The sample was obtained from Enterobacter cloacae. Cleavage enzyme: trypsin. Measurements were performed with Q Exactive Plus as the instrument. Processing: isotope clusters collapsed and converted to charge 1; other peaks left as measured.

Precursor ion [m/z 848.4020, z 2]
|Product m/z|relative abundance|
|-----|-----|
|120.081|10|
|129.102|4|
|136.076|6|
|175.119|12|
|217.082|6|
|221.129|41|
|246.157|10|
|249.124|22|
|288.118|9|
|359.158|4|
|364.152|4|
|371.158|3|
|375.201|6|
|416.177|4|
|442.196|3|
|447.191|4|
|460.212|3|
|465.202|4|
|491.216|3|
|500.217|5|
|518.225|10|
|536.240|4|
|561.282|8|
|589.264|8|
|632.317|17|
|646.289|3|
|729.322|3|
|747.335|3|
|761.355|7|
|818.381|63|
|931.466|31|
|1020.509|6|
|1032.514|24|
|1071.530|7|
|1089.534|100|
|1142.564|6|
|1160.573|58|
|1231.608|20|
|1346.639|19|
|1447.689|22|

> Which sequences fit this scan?
TFTDAAGTIGEAWEAR, 0.99

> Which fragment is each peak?
120.081 is immonium F, 175.119 is y1, 217.082 is int. TD, 221.129 is a2, 246.157 is y2, 249.124 is b2, 288.118 is int. TDA, 359.158 is int. TDAA, 364.152 is int. FTD, 375.201 is y3, 447.191 is b4-H2O, 465.202 is b4, 518.225 is b5-H2O, 536.240 is b5, 561.282 is y4, 589.264 is b6-H2O, 632.317 is y5, 646.289 is b7-H2O, 747.335 is b8-H2O, 761.355 is y6, 818.381 is y7, 931.466 is y8, 1032.514 is y9, 1071.530 is y10-H2O, 1089.534 is y10, 1142.564 is y11-H2O, 1160.573 is y11, 1231.608 is y12, 1346.639 is y13, 1447.689 is y14

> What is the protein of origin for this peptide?
Methionine--tRNA ligase (metG, A0A7H8UFA0), residues 421 to 436.

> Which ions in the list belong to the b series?
b2, b4 and b5.